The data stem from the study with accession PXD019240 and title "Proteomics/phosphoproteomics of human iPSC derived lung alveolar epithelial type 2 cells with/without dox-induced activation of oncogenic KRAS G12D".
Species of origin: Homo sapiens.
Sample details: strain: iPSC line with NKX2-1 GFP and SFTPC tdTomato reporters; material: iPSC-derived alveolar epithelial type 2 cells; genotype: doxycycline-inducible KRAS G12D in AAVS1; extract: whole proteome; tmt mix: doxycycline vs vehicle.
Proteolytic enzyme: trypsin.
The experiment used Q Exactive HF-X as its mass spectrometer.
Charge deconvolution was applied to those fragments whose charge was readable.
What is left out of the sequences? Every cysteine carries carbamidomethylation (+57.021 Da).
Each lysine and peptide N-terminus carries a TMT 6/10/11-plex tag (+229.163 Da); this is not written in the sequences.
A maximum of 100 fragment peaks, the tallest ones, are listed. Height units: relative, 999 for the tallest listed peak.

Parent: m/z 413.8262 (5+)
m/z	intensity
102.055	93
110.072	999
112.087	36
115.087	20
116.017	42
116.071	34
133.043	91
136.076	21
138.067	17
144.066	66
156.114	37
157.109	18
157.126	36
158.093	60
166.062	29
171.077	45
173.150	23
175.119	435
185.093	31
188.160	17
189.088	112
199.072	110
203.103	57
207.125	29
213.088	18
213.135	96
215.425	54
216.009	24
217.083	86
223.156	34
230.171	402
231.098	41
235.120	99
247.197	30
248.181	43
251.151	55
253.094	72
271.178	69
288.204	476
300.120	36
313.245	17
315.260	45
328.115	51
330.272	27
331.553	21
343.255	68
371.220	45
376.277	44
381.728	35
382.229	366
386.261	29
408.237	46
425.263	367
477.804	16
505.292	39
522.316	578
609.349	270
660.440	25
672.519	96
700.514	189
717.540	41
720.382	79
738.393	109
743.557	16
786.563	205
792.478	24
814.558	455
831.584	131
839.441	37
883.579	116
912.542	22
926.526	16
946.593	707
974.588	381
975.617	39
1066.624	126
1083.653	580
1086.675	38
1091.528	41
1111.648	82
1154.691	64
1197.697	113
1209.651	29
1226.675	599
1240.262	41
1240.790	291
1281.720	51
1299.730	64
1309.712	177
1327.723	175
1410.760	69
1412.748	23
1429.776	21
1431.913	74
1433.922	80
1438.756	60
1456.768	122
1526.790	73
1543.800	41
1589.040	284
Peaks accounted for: 110.072: Imm-H | 946.593: a4 | 1226.675: b6 | 1083.653: a5 | 522.316: y4 | 288.204: y2 | 814.558: b3 | 175.119: y1 | 230.171: intact tag | 974.588: b4 | 425.263: y3 | 609.349: y5 | 786.563: a3 | 700.514: b2 | 1309.712: b7-H2O | 1327.723: b7 | 1456.768: b8 | 189.088: int DT-CO | 199.072: int DT-H2O | 738.393: y6 | 235.120: int PH | 672.519: a2 | 213.135: y3^2+ | 102.055: Imm-E | 133.043: Imm-C(cam) | 217.083: int DT | 1111.648: b5 | 720.382: y6-H2O | 253.094: int HD | 271.178: y2-NH3 | 343.255: b1 | 1299.730: a7 | 158.093: y1-NH3 | 1438.756: b8-H2O | 203.103: int TE-CO | 251.151: int HL | 408.237: y3-NH3 | 371.220: b5^3+ | 315.260: a1 | 1091.528: y9 | 231.098: int TE | 1543.800: b9 | 505.292: y4-NH3 | 839.441: y7 | 112.087: Imm-R-NH3 | 223.156: int HL-CO | 185.093: int SP | 207.125: int PH-CO | 1209.651: b6-NH3 | 213.088: int TE-H2O | 157.109: y1-H2O
Possible peptides:
1. LKNCHDTESPHLR | 99%
Modified residues: only the fixed ones; Intensity explained: 76%; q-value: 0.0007; Organism: Homo sapiens; Measured neutral mass: 2064.095 Da; Order not fixed by the main ion series: none